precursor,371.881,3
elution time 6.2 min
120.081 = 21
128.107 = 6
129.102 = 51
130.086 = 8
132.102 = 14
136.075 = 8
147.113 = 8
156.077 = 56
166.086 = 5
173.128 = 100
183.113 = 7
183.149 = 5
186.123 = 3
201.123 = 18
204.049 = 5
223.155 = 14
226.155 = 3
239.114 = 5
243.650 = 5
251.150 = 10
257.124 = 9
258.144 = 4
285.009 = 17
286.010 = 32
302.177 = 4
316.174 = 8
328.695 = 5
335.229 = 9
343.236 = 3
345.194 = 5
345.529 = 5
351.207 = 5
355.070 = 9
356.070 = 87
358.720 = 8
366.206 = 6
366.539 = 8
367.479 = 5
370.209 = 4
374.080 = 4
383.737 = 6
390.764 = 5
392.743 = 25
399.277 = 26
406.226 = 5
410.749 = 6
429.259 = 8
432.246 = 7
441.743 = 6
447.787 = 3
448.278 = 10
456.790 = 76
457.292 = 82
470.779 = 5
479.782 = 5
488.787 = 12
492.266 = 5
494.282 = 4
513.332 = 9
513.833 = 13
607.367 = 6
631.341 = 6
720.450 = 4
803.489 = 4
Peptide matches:
* HLSRHILTH, secure
Modifications: none | Calculated monoisotopic mass: 1112.6203 Da | Backbone bonds with an ion: 7 of 8 | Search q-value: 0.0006 | Stretches of unproven order: S3-R4
Marked peaks: [(156.077, "y1"), (223.155, "a2"), (239.114, "y2-H2O"), (251.150, "b2"), (257.124, "y2"), (316.174, "b5^2+"), (366.206, "precursor-NH3^3+"), (366.539, "precursor-NH3^3+ M+1"), (370.209, "y3"), (429.259, "b7^2+"), (432.246, "y7^2+"), (470.779, "b8-H2O^2+"), (479.782, "b8^2+"), (488.787, "y8^2+"), (494.282, "b4"), (631.341, "b5")]

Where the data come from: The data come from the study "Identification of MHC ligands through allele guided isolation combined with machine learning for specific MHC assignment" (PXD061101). Material from Homo sapiens was analysed. Sample details: strain: LP-1; material: cell line MHC class I immunopeptides; extract: sequential acetonitrile elution (mix). Keep in mind that nobody digested this sample with a protease before measuring it. Peptides were fragmented with HCD and the spectra were recorded on Q Exactive.